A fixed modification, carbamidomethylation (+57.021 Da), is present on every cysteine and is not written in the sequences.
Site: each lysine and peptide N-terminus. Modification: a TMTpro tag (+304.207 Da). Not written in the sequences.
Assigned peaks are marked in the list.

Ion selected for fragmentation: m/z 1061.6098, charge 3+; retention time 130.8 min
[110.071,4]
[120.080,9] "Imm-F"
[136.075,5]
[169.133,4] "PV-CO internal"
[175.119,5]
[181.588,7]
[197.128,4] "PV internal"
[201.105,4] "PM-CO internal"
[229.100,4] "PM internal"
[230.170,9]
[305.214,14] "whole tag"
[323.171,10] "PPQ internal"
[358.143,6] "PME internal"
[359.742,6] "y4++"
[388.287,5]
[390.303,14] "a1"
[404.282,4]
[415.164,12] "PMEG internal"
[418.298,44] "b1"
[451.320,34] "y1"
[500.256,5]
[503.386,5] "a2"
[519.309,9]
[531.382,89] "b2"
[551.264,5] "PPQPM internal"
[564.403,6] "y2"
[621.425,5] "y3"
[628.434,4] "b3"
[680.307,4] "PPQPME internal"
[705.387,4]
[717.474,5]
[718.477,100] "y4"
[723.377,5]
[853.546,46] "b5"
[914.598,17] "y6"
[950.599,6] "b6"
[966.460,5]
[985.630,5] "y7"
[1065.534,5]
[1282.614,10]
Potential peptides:
#1 IIPPQPMEGLGFLDALNSAPVPGIK (0.90)
Chemical formula: C135[13C]14H242N30[15N]4O39S
Calculated mass: 3181.8070 Da
Precursor mass error: +0.2 ppm
Explained intensity: 84%
Backbone bonds with an ion: 11 of 24
Source protein: Serine/threonine-protein phosphatase 1 regulatory subunit 10 (Ppp1r10, Q80W00)
Taxon: Mus musculus
Measured neutral mass: 3181.808 Da
Order taken from the database: P4-Q5, M7-S18, P20-V21

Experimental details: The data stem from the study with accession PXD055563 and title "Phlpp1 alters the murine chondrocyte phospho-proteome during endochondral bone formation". The specimen is from Mus musculus. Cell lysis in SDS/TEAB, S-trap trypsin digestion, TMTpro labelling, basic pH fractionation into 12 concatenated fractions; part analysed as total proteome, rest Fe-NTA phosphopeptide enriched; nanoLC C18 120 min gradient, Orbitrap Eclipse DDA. Experimental condition: material: chondrocytes; extract: total protein (unenriched); fraction: 07. Proteins were subjected to digestion with trypsin.